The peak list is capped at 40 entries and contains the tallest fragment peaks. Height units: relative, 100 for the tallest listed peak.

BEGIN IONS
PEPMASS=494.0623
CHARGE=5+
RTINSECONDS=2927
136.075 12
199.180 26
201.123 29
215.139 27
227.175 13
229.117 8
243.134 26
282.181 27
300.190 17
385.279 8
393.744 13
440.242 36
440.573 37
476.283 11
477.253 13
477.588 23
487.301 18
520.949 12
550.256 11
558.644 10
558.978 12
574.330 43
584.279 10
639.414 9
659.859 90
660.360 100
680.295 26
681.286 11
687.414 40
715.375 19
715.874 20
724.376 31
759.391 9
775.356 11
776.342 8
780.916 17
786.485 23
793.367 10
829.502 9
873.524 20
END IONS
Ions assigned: 660.360 -> y12++ iso1 | 659.859 -> y12++ | 440.573 -> y12+++ iso1 | 440.242 -> y12+++ | 724.376 -> y13++ | 680.295 -> b6+ | 715.874 -> y13-NH3++ | 715.375 -> y13-H2O++ | 780.916 -> y14++ | 520.949 -> y14+++ | 558.978 -> y15+++ iso1 | 136.075 -> immonium Y | 775.356 -> b7-H2O+ | 558.644 -> y15+++ | 793.367 -> b7+ | 639.414 -> y6+ | 776.342 -> b7-NH3+
Proposed sequence: LNSSYDLLIEPQSHETPGKPLK
Reliability: very likely, 90%
Modifications: none
Chemical formula: C110H176N28O36
Monoisotopic mass: 2465.2802 Da
Protein match: Pre-mRNA-splicing factor ATP-dependent RNA helicase-like protein cdc28 (cdc28, Q10752)
Location: 93-114
Order not fixed by the main ion series: L1-D6, P11-T16, P17-K22
Probably co-isolated: ISVISGVGVR/2 at m/z 493.80, with 201.123 -> b2+ | 300.190 -> b3+ | 574.330 -> y6+ | 687.414 -> y7+ | 786.485 -> y8+

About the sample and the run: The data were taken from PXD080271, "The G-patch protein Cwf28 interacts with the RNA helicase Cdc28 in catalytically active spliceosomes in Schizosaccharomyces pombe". The sample analysed here came from Schizosaccharomyces pombe. The sample: strain: h- cwf28-TAP::KanMX4; genotype: Cwf28 C-terminally TAP-tagged; material: tandem affinity purification eluate from cells; treatment: bait: Cwf28-TAP; medium: YE + 5S, 32 °C; extract: tandem affinity purification, tryptic digest. The proteins were cleaved with trypsin. Acquisition details: instrument LTQ Orbitrap Elite, fragmentation HCD.